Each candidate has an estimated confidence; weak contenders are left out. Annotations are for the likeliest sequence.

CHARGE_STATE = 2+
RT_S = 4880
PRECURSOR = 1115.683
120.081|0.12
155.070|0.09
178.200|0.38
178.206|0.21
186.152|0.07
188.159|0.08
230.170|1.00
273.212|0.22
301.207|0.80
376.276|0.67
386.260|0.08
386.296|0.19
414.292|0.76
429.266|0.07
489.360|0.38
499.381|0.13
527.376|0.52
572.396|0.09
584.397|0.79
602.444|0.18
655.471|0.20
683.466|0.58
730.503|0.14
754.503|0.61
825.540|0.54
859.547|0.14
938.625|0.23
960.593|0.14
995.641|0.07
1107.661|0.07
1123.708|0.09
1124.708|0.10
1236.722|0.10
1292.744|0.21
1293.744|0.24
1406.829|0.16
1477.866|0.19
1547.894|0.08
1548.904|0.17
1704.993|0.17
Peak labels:
| m/z | ion |
|---|---|
| 120.081 | Imm-F |
| 230.170 | intact tag |
| 273.212 | a1 |
| 301.207 | b1 |
| 376.276 | y1 |
| 386.296 | a2 |
| 414.292 | b2 |
| 489.360 | y2 |
| 499.381 | a3 |
| 527.376 | b3 |
| 584.397 | b4 |
| 602.444 | y3 |
| 655.471 | a5 |
| 683.466 | b5 |
| 730.503 | y4 |
| 754.503 | b6 |
| 825.540 | b7 |
| 859.547 | y5 |
| 938.625 | b8 |
| 960.593 | y6 |
| 995.641 | b9 |
| 1107.661 | y7 |
| 1123.708 | b11 |
| 1124.708 | b11 isotope |
| 1292.744 | y10 |
| 1293.744 | y10 isotope |
| 1547.894 | y13 |
Match: (tmt)-ALIGVAAIGGAFTEQILK(tmt) (confident, 99%)
Formula: C98[13C]8H178N22[15N]2O27; Calculated monoisotopic mass: 2229.3502 Da; Intensity explained: 83%; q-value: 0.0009; Species: Mus musculus; Measured neutral mass: 2229.351 Da; Cleavage: one end was not made by the enzyme

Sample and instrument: Source species: Mus musculus. Sample details: run type: fraction series; material: liver; genotype: Hlcs floxed; time: 24 h fasted; tmt mix: eGFP-injected control and iCre-injected Hlcs liver knockout; fraction: 24. Peptides were produced with trypsin as the protease. The mass spectrometer used was Orbitrap Fusion Lumos, with HCD as the fragmentation method.